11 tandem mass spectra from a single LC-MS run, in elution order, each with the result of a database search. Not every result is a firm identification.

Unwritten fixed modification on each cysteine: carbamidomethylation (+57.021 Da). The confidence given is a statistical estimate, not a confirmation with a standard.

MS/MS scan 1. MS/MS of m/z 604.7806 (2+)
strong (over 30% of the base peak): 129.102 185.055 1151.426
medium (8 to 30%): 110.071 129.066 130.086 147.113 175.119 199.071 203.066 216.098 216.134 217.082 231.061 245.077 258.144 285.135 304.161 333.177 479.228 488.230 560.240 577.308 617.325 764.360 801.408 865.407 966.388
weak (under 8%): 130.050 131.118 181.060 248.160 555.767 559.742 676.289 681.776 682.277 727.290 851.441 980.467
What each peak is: y1 (147.113), y3 (333.177), y6 (617.325), y7 (764.360), y8 (865.407), b2 (216.098), y1-H2O (129.102), y1-NH3 (130.086), y2-H2O (258.144), y8-CH4SO (801.408), y9-H2O²⁺ (488.230), b2-NH3 (199.071)
Likeliest peptide: TNQTM(+15.99)GNIGEK (confidence 99%)
Modifications: oxidation on M5
Formula: C47H81N15O20S
Intensity explained: 40%
Bond coverage: 6 of 10

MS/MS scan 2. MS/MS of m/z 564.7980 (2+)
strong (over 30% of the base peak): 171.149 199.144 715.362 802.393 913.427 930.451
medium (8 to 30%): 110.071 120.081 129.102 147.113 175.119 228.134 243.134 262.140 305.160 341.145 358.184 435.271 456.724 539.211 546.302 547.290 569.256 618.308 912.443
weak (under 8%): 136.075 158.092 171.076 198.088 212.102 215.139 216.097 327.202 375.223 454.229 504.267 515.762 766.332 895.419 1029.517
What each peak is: y1 (147.113), y2 (262.140), y3 (375.223), y4 (504.267), y5 (618.308), y6 (715.362), y6²⁺ (358.184), y7 (802.393), y8 (930.451), y9 (1029.517), b2 (199.144), b3 (327.202), y1-H2O (129.102), y8-H2O (912.443), y8-NH3 (913.427), y8-H2O²⁺ (456.724), a2 (171.149), internal-QS-H2O (198.088), internal-PN (212.102), internal-EL-CO (215.139), internal-QS (216.097), internal-VQ (228.134), internal-EL (243.134), internal-PNE (341.145), internal-PNEL (454.229), internal-PNELD (569.256)
Likeliest peptide: VVQSPNELDK (confidence 99%)
Modifications: none
Formula: C48H81N13O18
Intensity explained: 73%
Bond coverage: 9 of 9

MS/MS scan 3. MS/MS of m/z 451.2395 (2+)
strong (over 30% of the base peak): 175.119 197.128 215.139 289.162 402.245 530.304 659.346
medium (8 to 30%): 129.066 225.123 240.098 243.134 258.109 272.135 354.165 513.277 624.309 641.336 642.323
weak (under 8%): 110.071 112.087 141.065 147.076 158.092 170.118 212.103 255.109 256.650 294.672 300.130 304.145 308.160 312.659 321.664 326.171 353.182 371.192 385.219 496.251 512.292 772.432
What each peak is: y1 (175.119), y2 (289.162), y3 (402.245), y4 (530.304), y5 (659.346), y6 (772.432), b2 (243.134), y1-NH3 (158.092), y2-NH3 (272.135), y3-NH3 (385.219), y4-H2O (512.292), y4-NH3 (513.277), y5-H2O (641.336), y5-NH3 (642.323), y5-NH3²⁺ (321.664), b2-H2O (225.123), b3-H2O (354.165), a2 (215.139), internal-EQ-H2O (240.098), internal-EQ (258.109), internal-LEQ-H2O (353.182), internal-LEQ (371.192), imm(R-NH3) (112.087)
Likeliest peptide: ELEQLNR (confidence 99%)
Modifications: none
Formula: C37H64N12O14
Intensity explained: 75%
Bond coverage: 6 of 6

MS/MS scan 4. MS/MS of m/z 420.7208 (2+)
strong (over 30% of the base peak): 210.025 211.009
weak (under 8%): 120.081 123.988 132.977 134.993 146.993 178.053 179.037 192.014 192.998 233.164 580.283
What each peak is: y5 (580.283), a2 (233.164), imm(F) (120.081)
Likeliest peptide: FLFGSNR (confidence 60%)

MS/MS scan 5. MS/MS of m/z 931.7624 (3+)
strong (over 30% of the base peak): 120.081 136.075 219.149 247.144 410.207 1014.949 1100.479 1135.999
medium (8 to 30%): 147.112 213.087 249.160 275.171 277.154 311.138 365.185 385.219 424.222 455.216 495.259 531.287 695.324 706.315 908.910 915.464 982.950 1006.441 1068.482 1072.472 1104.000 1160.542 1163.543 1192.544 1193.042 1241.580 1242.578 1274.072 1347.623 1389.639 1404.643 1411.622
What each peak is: y1 (147.112), y2 (275.171), y4 (531.287), y7 (915.464), y9 (1163.543), y11 (1389.639), y11²⁺ (695.324), y14²⁺ (908.910), y16²⁺ (1014.949), y18²⁺ (1100.479), y19²⁺ (1135.999), y20²⁺ (1192.544), y21²⁺ (1274.072), b2 (247.144), b3 (410.207), b11 (1241.580), b12 (1404.643), y3-H2O (385.219), y16-CH4SO²⁺ (982.950), y16-NH3²⁺ (1006.441), y18-CH4SO²⁺ (1068.482), y19-CH4SO²⁺ (1104.000), y20-CH4SO²⁺ (1160.542), a2 (219.149), internal-PD (213.087), internal-YL-CO (249.160), internal-YL (277.154), internal-FY (311.138), internal-FYL (424.222), internal-FYLA (495.259), imm(F) (120.081), imm(Y) (136.075), y20²⁺ M+1 (1193.042), b11 M+1 (1242.578)
Likeliest peptide: VFYLAGNPDIEYPETM(+15.99)QQQQQQK + a sodium ion in place of a proton (+21.982 Da) (site open) (confidence 90%)

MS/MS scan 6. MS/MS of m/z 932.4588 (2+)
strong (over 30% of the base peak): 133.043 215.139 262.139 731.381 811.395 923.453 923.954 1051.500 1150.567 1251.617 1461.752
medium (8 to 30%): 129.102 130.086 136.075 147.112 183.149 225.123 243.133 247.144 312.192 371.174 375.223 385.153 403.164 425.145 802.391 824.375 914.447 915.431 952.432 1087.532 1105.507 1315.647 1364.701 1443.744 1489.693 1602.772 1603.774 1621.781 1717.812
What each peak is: y1 (147.112), y2 (262.139), y3 (375.223), y7 (824.375), y8 (952.432), y9 (1051.500), y10 (1150.567), y11 (1251.617), y12 (1364.701), y13 (1461.752), y13²⁺ (731.381), y14 (1621.781), y14²⁺ (811.395), b2 (243.133), b3 (403.164), b13 (1489.693), b14 (1602.772), b15 (1717.812), y1-H2O (129.102), y1-NH3 (130.086), y13-H2O (1443.744), y14-H2O (1603.774), y14-H2O²⁺ (802.391), b2-H2O (225.123), b3-H2O (385.153), a2 (215.139), parent-H2O²⁺ (923.453), parent-NH3²⁺ (923.954), internal-PLT (312.192), internal-ICP (371.174), imm(C(cam)) (133.043)
Likeliest peptide: EICPLTVVQSPNELDK, carrying a sodium ion in place of a proton (+21.982 Da) at an undetermined site (confidence 90%)

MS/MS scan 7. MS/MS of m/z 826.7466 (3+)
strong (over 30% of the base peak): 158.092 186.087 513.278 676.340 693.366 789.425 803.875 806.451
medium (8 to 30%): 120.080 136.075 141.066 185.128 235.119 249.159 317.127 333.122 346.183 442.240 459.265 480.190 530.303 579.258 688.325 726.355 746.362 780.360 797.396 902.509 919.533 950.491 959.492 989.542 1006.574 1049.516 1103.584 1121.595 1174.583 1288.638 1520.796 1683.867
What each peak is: no ion series assigned
Likeliest peptide: no confident match

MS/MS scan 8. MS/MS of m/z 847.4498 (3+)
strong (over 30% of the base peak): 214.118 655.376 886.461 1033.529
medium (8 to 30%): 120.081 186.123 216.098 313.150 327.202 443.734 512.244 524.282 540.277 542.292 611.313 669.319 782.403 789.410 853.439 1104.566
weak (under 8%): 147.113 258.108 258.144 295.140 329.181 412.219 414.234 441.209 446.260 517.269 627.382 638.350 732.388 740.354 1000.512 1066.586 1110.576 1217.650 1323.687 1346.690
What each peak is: y1 (147.113), y4 (446.260), y7 (732.388), y8 (789.410), y9 (886.461), y9²⁺ (443.734), y10 (1033.529), y10²⁺ (517.269), y11 (1104.566), y12 (1217.650), y13 (1346.690), b2 (214.118), b3 (327.202), b4 (414.234), b5 (542.292), b6 (655.376), b10 (1066.586), b12 (1323.687), y2-H2O (258.144), b5-H2O (524.282), b6-NH3 (638.350), a2 (186.123), a6 (627.382), internal-SQ (216.098), internal-QE (258.108), internal-PSQ-H2O (295.140), internal-PSQ (313.150), internal-ISQ (329.181), internal-PSQV (412.219), internal-PGSAQ (441.209), internal-PGSAQA (512.244), internal-PSQVQ (540.277), internal-PSQVQE (669.319), imm(F) (120.081)
Likeliest peptide: NVISQIPSQVQELAFPGSAQAVEK (confidence 99%)
Modifications: none
Formula: C112H182N30O37
Intensity explained: 90%
Bond coverage: 15 of 23

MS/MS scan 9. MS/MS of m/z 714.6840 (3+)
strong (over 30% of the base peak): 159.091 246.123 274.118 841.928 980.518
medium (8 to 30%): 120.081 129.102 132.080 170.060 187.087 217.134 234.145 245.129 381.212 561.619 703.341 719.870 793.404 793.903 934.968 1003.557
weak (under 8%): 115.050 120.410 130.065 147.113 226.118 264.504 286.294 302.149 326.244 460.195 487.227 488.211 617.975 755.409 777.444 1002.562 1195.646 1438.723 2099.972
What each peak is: y1 (147.113), y2 (234.145), y3 (381.212), y6 (755.409), y8 (980.518), y10 (1195.646), y13 (1438.723), y13²⁺ (719.870), y14²⁺ (793.404), y15²⁺ (841.928), y15³⁺ (561.619), y16²⁺ (934.968), b2 (274.118), b3 (460.195), y1-H2O (129.102), a2 (246.123), internal-GG (115.050), internal-PF-CO (217.134), internal-PQ (226.118), internal-PF (245.129), internal-PFG (302.149), internal-PQFN (487.227), internal-PFGGE (488.211), imm(F) (120.081), imm(W) (159.091), y14²⁺ M+1 (793.903)
Likeliest peptide: SWWPFGGESKPQFNIFSK (confidence 99%)
Modifications: none
Formula: C104H140N24O26
Intensity explained: 80%
Bond coverage: 10 of 17

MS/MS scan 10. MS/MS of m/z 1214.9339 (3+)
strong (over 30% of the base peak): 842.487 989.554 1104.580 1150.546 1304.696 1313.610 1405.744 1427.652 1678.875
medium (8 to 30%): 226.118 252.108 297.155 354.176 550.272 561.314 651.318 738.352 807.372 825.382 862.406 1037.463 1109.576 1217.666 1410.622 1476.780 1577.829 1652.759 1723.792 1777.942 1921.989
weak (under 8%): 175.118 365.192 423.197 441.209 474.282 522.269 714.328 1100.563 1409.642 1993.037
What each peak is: y4 (561.314), y7 (842.487), y8 (989.554), y9 (1104.580), y10 (1217.666), y11 (1304.696), y12 (1405.744), y13 (1476.780), y14 (1577.829), y15 (1678.875), b2 (252.108), b3 (365.192), b5 (550.272), b6 (651.318), b7 (738.352), b8 (825.382), b10 (1037.463), b11 (1150.546), b8-H2O (807.372), internal-PQ (226.118), internal-PQA (297.155), internal-PQAG (354.176), internal-PQAGS (441.209)
Likeliest peptide: HNIGQTSSPDIFNPQAGSITTATSLDFPALS(+27.99)WLK (confidence 80%)

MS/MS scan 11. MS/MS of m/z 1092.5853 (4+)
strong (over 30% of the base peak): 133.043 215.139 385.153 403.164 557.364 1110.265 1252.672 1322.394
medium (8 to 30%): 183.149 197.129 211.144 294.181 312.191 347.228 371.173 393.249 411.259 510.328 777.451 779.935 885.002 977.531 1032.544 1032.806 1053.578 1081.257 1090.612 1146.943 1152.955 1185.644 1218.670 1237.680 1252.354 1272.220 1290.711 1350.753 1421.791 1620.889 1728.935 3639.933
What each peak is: y3 (347.228), y5 (557.364), y7 (777.451), y9 (977.531), y10 (1090.612), y11 (1237.680), y12 (1350.753), y13 (1421.791), y14²⁺ (779.935), y16²⁺ (885.002), y24²⁺ (1272.220), y30²⁺ (1620.889), y33³⁺ (1185.644), y34³⁺ (1218.670), y35³⁺ (1252.354), y37³⁺ (1322.394), b3 (403.164), b3-H2O (385.153), a2 (215.139), internal-PL-CO (183.149), internal-PL (211.144), internal-PLT-H2O (294.181), internal-PLT (312.191), internal-ICP (371.173), internal-PLTV (411.259), internal-PLTVV (510.328), imm(C(cam)) (133.043)
Likeliest peptide: EICPLTVVQSPN(+0.98)ELDKGIGLVFTSPLHALFIAEGYPLSIK (confidence 70%); EICPLTVVQ(+0.98)SPNELDKGIGLVFTSPLHALFIAEGYPLSIK (confidence 5%)
The fragments leave the site open.

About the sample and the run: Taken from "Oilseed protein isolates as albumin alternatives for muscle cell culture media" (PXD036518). Experimental condition: organism: Glycine max; material: soybean protein isolate; extract: alkaline extraction, acid precipitation, soluble at pH 7.2, ultrafiltration 3 kDa. Peptides were generated by digestion with trypsin. Run on Orbitrap Exploris 480, fragmented with HCD.